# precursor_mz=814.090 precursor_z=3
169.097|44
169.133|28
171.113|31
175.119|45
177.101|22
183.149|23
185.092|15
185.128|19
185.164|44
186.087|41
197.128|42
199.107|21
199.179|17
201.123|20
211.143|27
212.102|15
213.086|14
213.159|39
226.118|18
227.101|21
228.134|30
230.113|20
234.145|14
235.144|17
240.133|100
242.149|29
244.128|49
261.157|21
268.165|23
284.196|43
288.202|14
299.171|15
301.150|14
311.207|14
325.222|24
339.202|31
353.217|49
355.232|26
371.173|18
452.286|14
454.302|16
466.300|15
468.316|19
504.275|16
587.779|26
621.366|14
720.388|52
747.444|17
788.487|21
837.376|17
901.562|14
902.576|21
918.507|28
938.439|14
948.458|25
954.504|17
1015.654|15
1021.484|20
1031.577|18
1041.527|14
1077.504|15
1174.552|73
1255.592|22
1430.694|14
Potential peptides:
1. LVAVALLDSPWTPENGC[Carbamidomethyl]LTAANK (highly likely, 90%)
Modified residues: carbamidomethylation on C17
Molecular formula: C108H174N28O34S
Calculated monoisotopic mass: 2439.2468 Da
Bond coverage: 8 of 22
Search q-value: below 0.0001
Observed mass: 2439.248 Da
Order taken from the database: L1-V2, V4-A5, L6-T12, N15-L18, T19-A21, N22-K23
Peak labels: 261.157 is y2 +NK, 504.275 is y5 +TAA, 948.458 is y9, 1077.504 is y10 +E, 1174.552 is y11 +P, 587.779 is y11++, 213.159 is b2 +LV, 284.196 is b3 +A, 454.302 is b5 +VA, 244.128 is y2-NH3, 185.164 is a2, 242.149 is internal-AVA, 355.232 is internal-AVAL, 371.173 is internal-SPW
Further peaks fit a co-eluting peptide: VPAALLGGLFAC[Carbamidomethyl]YM[Oxidation]THPFDTIK, charge 3, m/z 813.42; its peaks: 197.128 is b2, 268.165 is b3, 339.202 is b4, 452.286 is b5, 720.388 is y6

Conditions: Sample source (organism): Phaeodactylum tricornutum. Conditions of this sample: material: cells. The proteins had been digested by trypsin. Instrument of acquisition: Q Exactive Plus.